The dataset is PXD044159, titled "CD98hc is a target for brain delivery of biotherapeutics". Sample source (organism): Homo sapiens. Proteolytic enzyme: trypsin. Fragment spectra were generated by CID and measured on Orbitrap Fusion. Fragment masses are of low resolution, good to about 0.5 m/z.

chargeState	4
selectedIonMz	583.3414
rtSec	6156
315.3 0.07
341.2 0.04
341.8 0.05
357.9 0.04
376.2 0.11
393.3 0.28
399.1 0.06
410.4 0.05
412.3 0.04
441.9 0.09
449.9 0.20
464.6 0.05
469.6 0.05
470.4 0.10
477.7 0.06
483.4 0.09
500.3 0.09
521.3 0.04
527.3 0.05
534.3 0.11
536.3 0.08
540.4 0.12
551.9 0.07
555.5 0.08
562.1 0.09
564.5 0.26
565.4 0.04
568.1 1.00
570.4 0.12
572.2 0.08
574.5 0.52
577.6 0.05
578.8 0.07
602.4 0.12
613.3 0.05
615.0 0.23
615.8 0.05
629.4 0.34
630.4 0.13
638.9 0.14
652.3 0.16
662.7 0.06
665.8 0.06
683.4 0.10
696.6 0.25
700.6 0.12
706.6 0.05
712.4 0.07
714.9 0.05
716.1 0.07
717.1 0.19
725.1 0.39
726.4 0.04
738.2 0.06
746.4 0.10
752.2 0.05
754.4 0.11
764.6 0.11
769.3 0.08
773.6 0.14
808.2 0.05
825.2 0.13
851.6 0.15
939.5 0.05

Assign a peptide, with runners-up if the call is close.
1. VNNASLIGLGYTQTLRPGVK[TMT6plex]	almost certain, 99%

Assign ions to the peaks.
[(376.2, "y1"), (393.3, "y5²⁺"), (399.1, "b4"), (449.9, "y6²⁺"), (470.4, "b10²⁺"), (500.3, "y7²⁺"), (551.9, "b11²⁺"), (564.5, "y8²⁺"), (602.4, "b12²⁺"), (615.0, "y9²⁺"), (629.4, "y4"), (630.4, "y4 isotope"), (696.6, "y10²⁺"), (712.4, "b7"), (717.1, "b14²⁺"), (725.1, "y11²⁺"), (764.6, "b15-H2O²⁺"), (769.3, "b8"), (773.6, "b15²⁺"), (851.6, "b16²⁺"), (939.5, "b10")]